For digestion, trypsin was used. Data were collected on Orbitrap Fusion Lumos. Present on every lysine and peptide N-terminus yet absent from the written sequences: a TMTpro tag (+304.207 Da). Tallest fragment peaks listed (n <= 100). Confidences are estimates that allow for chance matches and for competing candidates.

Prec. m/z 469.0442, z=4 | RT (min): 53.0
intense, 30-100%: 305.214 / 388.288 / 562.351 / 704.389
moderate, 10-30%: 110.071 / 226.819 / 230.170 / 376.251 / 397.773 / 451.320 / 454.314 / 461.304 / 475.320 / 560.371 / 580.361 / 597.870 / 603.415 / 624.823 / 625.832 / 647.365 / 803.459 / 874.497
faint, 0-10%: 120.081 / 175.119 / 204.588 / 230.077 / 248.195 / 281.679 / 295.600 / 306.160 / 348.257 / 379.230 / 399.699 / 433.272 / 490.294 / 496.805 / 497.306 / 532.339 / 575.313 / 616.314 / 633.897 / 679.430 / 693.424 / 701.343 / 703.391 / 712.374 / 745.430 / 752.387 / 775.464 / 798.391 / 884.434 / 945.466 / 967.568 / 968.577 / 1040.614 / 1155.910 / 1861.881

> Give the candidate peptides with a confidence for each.
GKITDAVEK
Conf.: very strong, 99%
Alternatives: n/a

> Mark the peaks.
{"y2-H2O^2+": 281.679, "cleaved tag": 305.214, "b2^2+": 397.773, "y1": 451.320, "b3^2+": 454.314, "b5^2+": 562.351, "y2": 580.361, "b6^2+": 597.870, "y3": 679.430}

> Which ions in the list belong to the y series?
y1, y2 and y3.